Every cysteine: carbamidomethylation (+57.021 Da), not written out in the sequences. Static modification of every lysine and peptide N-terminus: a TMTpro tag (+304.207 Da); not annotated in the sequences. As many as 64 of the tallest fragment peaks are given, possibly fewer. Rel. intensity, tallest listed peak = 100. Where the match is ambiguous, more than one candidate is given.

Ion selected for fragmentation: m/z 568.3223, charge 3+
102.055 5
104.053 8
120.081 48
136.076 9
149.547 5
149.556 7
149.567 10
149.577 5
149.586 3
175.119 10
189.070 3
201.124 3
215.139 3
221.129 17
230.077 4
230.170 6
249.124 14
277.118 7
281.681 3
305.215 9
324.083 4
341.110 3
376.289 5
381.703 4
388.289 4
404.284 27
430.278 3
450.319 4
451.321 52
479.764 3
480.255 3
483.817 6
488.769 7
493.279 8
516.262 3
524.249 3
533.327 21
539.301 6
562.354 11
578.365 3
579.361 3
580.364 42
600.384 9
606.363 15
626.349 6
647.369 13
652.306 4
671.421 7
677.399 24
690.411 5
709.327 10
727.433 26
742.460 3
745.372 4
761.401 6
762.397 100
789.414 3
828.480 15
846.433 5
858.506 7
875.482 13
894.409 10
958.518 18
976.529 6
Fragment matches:
mz,ion
762.397,b4
451.321,y1
120.081,imm F
580.364,y2
404.284,b1
727.433,y3
533.327,b2
958.518,b6-H2O
221.129,internal-TF-CO
828.480,y4
249.124,internal-TF
647.369,b3
875.482,b5
562.354,y2-H2O
305.215,intact tag
277.118,internal-FE
976.529,b6
376.289,a1
102.055,imm E
745.372,b4-NH3
230.077,internal-ND
281.681,y2-H2O++
215.139,internal-LT
Interpretation: VENDLTFEK 99%
Modified residues: only the fixed ones
Chemical formula: C64[13C]14H125N13[15N]4O24
Explained intensity: 65%
Bond coverage: 8 of 8
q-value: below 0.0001
Protein match: R86 (Serpinb9b, Q9DAV6)
Protein positions: 242-250
Precursor neutral mass: 1701.945 Da
Residues the ladder does not order: none

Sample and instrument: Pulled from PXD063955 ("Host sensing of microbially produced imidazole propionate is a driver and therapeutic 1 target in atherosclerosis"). The sample originates from Mus musculus. Proteolysis was carried out with trypsin. Instrument and fragmentation method: Orbitrap Fusion, HCD.